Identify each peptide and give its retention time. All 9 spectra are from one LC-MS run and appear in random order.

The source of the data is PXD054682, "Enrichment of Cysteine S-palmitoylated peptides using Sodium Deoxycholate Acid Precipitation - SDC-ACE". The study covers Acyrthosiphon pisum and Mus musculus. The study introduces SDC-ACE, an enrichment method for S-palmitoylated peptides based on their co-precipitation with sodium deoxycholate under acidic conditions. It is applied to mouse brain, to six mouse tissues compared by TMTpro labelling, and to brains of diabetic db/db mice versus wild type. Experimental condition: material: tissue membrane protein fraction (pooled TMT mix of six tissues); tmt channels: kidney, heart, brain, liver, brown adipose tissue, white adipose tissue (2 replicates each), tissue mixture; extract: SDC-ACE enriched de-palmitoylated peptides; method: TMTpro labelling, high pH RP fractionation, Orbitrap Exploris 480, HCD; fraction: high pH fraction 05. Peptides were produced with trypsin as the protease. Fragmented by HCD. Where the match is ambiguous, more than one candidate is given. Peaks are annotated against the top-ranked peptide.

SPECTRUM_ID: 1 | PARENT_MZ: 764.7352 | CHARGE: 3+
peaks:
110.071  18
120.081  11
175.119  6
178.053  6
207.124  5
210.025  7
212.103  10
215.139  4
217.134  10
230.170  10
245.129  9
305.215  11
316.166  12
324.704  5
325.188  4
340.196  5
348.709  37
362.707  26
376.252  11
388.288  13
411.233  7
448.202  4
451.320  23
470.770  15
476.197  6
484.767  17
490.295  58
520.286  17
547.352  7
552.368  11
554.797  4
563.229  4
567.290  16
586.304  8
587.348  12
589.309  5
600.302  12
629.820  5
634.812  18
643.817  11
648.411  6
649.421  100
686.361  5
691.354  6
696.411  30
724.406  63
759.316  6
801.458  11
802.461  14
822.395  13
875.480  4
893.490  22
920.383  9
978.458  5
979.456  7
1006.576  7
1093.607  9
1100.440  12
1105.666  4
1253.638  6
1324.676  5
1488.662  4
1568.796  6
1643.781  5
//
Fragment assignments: y(1) at 451.320, y(2) at 552.368, y(3) at 649.421, y(5) at 893.490, y(6) at 1006.576, y(7) at 1093.607, y(8) at 1253.638, y(9) at 1324.676, y(11) at 1568.796, b(1) at 376.252, b(2) at 490.295, b(3) at 587.348, b(4) at 724.406, b(4)²⁺ at 362.707, b(5)²⁺ at 411.233, b(6)²⁺ at 484.767, b(7)²⁺ at 520.286, b(8)²⁺ at 600.302, b(9)²⁺ at 643.817, b(12) at 1643.781, b(12)²⁺ at 822.395, y(5)-H2O at 875.480, b(9)-H2O²⁺ at 634.812, b(10)-H2O²⁺ at 691.354, a(4) at 696.411, NP internal at 212.103, PF-CO internal at 217.134, PF internal at 245.129, PFA internal at 316.166, PFAC[Carbamidomethyl] internal at 476.197, PFAC[Carbamidomethyl]S internal at 563.229, H immonium at 110.071, F immonium at 120.081, whole tag at 305.215
Likeliest peptide: [TMTpro]-ANPHPFAC[Carbamidomethyl]SIEDPTK[TMTpro]
Match confidence: very strong
Other possibilities: none
tR = 60.8 min

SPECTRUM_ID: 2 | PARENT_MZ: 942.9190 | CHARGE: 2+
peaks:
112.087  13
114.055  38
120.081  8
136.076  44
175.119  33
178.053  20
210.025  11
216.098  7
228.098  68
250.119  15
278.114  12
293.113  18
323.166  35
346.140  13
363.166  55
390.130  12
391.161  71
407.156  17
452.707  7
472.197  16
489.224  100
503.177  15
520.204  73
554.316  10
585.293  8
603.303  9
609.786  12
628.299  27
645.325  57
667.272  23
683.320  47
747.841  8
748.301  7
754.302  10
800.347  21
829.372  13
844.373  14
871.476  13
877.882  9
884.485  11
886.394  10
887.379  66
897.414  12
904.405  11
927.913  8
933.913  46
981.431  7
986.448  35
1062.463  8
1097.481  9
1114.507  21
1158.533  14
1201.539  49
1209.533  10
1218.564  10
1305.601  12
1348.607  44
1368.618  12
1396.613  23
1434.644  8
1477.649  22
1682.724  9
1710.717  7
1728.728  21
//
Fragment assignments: y(1) at 175.119, y(4) at 489.224, y(5) at 645.325, y(8) at 904.405, y(8)²⁺ at 452.707, y(11) at 1218.564, y(11)²⁺ at 609.786, y(12)²⁺ at 683.320, y(13)²⁺ at 747.841, y(14)²⁺ at 829.372, y(15)²⁺ at 886.394, b(1) at 114.055, b(2) at 228.098, b(3) at 391.161, b(4) at 520.204, b(5) at 667.272, b(6) at 754.302, b(8) at 981.431, b(12) at 1396.613, b(15) at 1710.717, y(4)-NH3 at 472.197, y(5)-NH3 at 628.299, y(7)-NH3 at 800.347, y(8)-NH3 at 887.379, y(9)-NH3 at 986.448, y(10)-NH3 at 1114.507, y(11)-NH3 at 1201.539, y(12)-NH3 at 1348.607, y(13)-NH3 at 1477.649, y(15)-NH3²⁺ at 877.882, b(4)-NH3 at 503.177, a(3) at 363.166, a(12) at 1368.618, a(15) at 1682.724, p-H2O²⁺ at 933.913, SQ internal at 216.098, NY-CO internal at 250.119, NY internal at 278.114, YE internal at 293.113, NYE internal at 407.156, R-NH3 immonium at 112.087, F immonium at 120.081, Y immonium at 136.076
Likeliest peptide: [Acetyl]-ANYEFSQVSGDRPGC[Carbamidomethyl]R
Match confidence: very strong
Other possibilities: none
tR = 54.7 min

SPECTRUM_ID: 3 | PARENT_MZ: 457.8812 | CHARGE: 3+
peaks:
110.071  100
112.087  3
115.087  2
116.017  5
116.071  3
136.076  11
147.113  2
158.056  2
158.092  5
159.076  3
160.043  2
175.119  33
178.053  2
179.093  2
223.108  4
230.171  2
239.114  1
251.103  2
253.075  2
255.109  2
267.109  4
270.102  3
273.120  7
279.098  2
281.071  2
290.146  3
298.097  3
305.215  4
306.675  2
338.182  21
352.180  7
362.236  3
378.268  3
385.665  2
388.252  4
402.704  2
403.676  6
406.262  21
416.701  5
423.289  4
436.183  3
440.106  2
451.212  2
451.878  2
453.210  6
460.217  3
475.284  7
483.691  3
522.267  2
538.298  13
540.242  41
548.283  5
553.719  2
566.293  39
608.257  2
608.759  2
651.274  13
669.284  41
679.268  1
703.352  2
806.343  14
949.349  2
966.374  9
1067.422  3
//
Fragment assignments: y(1) at 175.119, y(2) at 290.146, y(3) at 453.210, y(4) at 540.242, y(5) at 669.284, y(6) at 806.343, y(6)²⁺ at 403.676, y(7) at 966.374, y(7)²⁺ at 483.691, b(1) at 406.262, b(2) at 566.293, b(3) at 703.352, b(3)²⁺ at 352.180, b(4)²⁺ at 416.701, b(5)²⁺ at 460.217, y(1)-NH3 at 158.092, y(2)-NH3 at 273.120, y(3)-NH3 at 436.183, y(5)-H2O at 651.274, y(7)-NH3 at 949.349, b(2)-H2O at 548.283, b(5)-H2O²⁺ at 451.212, a(1) at 378.268, a(2) at 538.298, p-H2O³⁺ at 451.878, SY-CO internal at 223.108, HE-CO internal at 239.114, SY internal at 251.103, HE internal at 267.109, C[Carbamidomethyl]H-CO internal at 270.102, YD internal at 279.098, C[Carbamidomethyl]H internal at 298.097, H immonium at 110.071, R-NH3 immonium at 112.087, Y immonium at 136.076, whole tag at 305.215
Likeliest peptide: [TMTpro]-TC[Carbamidomethyl]HESYDR
Match confidence: very strong
Other possibilities: none
tR = 25.0 min

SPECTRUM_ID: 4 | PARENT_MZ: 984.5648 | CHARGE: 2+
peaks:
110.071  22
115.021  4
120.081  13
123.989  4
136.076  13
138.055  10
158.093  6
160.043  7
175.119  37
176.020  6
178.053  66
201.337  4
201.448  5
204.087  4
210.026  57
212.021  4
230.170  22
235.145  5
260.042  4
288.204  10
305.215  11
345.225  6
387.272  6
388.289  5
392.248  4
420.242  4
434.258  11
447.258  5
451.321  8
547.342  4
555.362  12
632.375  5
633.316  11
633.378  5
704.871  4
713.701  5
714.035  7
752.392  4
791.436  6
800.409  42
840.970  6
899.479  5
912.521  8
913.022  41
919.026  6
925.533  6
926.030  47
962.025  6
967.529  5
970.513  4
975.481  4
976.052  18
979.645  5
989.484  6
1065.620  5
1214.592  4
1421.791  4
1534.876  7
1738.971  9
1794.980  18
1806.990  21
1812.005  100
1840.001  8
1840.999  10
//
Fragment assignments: y(1) at 175.119, y(2) at 288.204, y(3) at 387.272, y(8) at 989.484, y(9) at 1421.791, y(10) at 1534.876, b(1) at 434.258, b(2) at 547.342, b(3) at 979.645, b(8)²⁺ at 791.436, b(9)²⁺ at 840.970, y(1)-NH3 at 158.093, p-NH3²⁺ at 976.052, whole tag at 305.215
Likeliest peptide: [TMTpro]-ELK[TMTpro]C[Carbamidomethyl]AQNEVLR
Match confidence: very strong
Other possibilities: none
tR = 57.5 min

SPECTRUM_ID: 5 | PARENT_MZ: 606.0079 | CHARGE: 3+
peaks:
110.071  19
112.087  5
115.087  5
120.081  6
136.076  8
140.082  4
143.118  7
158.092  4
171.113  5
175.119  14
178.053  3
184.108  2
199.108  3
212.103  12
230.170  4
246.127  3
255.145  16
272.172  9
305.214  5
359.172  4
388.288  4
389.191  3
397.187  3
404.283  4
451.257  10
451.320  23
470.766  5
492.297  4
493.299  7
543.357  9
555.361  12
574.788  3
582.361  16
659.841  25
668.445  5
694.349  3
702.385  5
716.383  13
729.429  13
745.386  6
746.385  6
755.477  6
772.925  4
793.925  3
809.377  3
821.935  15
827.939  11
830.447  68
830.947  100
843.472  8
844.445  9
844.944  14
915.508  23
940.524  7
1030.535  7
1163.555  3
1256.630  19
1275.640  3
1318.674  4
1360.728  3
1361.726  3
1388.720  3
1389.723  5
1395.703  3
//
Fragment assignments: y(1) at 175.119, y(2) at 272.172, y(5) at 555.361, y(6) at 668.445, y(7) at 755.477, y(8) at 915.508, y(9) at 1030.535, y(11) at 1256.630, b(1) at 404.283, b(5)²⁺ at 451.257, b(7)²⁺ at 574.788, b(9) at 1318.674, b(9)²⁺ at 659.841, b(10)²⁺ at 716.383, b(11)²⁺ at 772.925, y(1)-NH3 at 158.092, y(2)-NH3 at 255.145, y(12)-NH3 at 1395.703, b(2)-NH3 at 543.357, R-NH3 immonium at 112.087, whole tag at 305.214
Likeliest peptide: [TMTpro]-VRPEDC[Carbamidomethyl]SIGLLPR
Match confidence: very strong
Other possibilities: none
tR = 65.2 min

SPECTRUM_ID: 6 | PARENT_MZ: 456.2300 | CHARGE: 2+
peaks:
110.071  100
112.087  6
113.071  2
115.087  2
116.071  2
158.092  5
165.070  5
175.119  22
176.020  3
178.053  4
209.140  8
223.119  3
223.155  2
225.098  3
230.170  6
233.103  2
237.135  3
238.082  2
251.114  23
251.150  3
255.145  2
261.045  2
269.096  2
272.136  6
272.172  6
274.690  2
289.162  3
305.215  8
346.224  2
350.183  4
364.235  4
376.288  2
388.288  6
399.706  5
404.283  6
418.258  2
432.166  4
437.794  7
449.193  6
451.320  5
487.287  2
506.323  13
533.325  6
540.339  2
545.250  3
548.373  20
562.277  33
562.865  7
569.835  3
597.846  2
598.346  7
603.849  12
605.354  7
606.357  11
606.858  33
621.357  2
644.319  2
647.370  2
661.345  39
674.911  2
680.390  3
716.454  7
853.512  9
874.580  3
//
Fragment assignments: y(1) at 175.119, y(2) at 289.162, y(3) at 449.193, y(4) at 562.277, y(5) at 661.345, y(6)²⁺ at 399.706, b(2) at 251.114, b(3) at 350.183, y(1)-NH3 at 158.092, y(2)-NH3 at 272.136, y(3)-NH3 at 432.166, y(4)-NH3 at 545.250, y(5)-NH3 at 644.319, b(2)-H2O at 233.103, a(2) at 223.119, HV-CO internal at 209.140, HV internal at 237.135, H immonium at 110.071, R-NH3 immonium at 112.087
Likeliest peptide: [Acetyl]-AHVLC[Carbamidomethyl]NR
Match confidence: very strong
Other possibilities: none
tR = 34.1 min

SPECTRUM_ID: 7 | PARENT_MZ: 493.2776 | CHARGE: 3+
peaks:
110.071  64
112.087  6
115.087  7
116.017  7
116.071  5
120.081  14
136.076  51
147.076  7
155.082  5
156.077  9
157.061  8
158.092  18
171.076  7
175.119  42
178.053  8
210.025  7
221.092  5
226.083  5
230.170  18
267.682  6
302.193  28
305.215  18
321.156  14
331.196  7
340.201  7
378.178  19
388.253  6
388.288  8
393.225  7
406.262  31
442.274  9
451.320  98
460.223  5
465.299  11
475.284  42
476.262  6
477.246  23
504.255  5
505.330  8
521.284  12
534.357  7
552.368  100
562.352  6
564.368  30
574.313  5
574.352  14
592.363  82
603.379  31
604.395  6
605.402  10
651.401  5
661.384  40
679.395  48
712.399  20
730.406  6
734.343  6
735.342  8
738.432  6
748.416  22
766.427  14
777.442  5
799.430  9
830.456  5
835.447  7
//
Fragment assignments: y(1) at 451.320, y(2) at 552.368, y(3) at 712.399, y(4) at 799.430, b(1) at 406.262, b(3) at 592.363, b(4) at 679.395, b(5) at 766.427, y(2)-H2O at 534.357, y(2)-H2O²⁺ at 267.682, b(2)-H2O at 475.284, b(3)-H2O at 574.352, b(4)-H2O at 661.384, b(5)-H2O at 748.416, a(2) at 465.299, a(3) at 564.368, a(4) at 651.401, a(5) at 738.432, whole tag at 305.215
Likeliest peptide: [TMTpro]-TSVSSC[Carbamidomethyl]TK[TMTpro]
Match confidence: very strong
Other possibilities: none
tR = 41.9 min

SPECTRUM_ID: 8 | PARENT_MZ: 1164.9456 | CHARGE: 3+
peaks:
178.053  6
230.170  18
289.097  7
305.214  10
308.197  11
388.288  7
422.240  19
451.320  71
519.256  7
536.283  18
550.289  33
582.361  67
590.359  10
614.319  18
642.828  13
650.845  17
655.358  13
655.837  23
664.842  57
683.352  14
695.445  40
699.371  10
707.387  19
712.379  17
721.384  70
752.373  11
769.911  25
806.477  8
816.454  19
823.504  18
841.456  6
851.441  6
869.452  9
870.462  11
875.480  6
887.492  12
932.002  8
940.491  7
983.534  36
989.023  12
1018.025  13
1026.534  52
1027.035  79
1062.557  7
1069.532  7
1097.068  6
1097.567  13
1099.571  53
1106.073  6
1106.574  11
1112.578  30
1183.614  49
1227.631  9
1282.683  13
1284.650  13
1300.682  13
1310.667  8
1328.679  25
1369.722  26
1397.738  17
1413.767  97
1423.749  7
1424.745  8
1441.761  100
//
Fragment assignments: y(1) at 451.320, y(2) at 582.361, y(3) at 695.445, y(4) at 823.504, y(5) at 983.534, y(6) at 1112.578, y(7) at 1183.614, y(8) at 1282.683, y(9) at 1369.722, y(15)²⁺ at 1026.534, b(2) at 590.359, b(4) at 816.454, b(5) at 887.492, b(7) at 1099.571, b(7)²⁺ at 550.289, b(8) at 1227.631, b(8)²⁺ at 614.319, b(9) at 1328.679, b(9)²⁺ at 664.842, b(10) at 1441.761, b(10)²⁺ at 721.384, b(11)²⁺ at 769.911, b(14)²⁺ at 932.002, b(15)²⁺ at 989.023, b(16)²⁺ at 1062.557, b(17)²⁺ at 1106.073, y(4)-NH3 at 806.477, y(15)-NH3²⁺ at 1018.025, b(5)-NH3 at 870.462, b(9)-H2O at 1310.667, b(9)-H2O²⁺ at 655.837, b(10)-H2O at 1423.749, b(10)-NH3 at 1424.745, b(10)-H2O²⁺ at 712.379, b(17)-H2O²⁺ at 1097.068, b(17)-NH3²⁺ at 1097.567, a(9) at 1300.682, a(10) at 1413.767, C[Carbamidomethyl]Q internal at 289.097, LPP internal at 308.197, PPLN internal at 422.240, PPLNN internal at 536.283, PPLNNF internal at 683.352, whole tag at 305.214, y(15)²⁺ isotope at 1027.035, b(17)²⁺ isotope at 1106.574
Likeliest peptide: [TMTpro]-ERPEAPDQTLPPLNNFSVAEC[Carbamidomethyl]QLMK[TMTpro]
Match confidence: very strong
Other possibilities: none
tR = 85.1 min

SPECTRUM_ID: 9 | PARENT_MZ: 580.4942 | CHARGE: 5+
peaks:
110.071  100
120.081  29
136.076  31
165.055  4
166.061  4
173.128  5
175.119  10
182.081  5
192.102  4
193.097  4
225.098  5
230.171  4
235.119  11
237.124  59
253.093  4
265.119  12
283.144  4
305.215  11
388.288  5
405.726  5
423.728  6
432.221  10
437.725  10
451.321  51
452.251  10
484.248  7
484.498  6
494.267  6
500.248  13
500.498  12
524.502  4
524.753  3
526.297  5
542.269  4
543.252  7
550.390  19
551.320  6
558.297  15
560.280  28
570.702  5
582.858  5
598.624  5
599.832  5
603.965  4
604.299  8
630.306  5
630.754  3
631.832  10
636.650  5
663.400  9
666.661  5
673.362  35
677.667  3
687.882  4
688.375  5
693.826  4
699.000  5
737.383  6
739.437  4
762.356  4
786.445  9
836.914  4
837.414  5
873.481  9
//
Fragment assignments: y(1) at 175.119, y(3) at 432.221, y(4) at 560.280, y(5) at 673.362, y(6) at 786.445, y(7) at 873.481, y(11)²⁺ at 693.826, y(12)²⁺ at 762.356, b(1) at 452.251, b(2) at 551.320, b(4) at 737.383, b(5)²⁺ at 437.725, b(6)²⁺ at 494.267, b(7)²⁺ at 558.297, b(8)²⁺ at 631.832, b(9)²⁺ at 688.375, b(13)³⁺ at 630.306, y(4)-H2O at 542.269, y(4)-NH3 at 543.252, HS internal at 225.098, DH internal at 253.093, H immonium at 110.071, F immonium at 120.081, whole tag at 305.215
Likeliest peptide: [TMTpro]-M[Oxidation]VADHLQFLHSEC[Carbamidomethyl]HSIIQQER
Match confidence: very strong
Other possibilities: none
tR = 63.1 min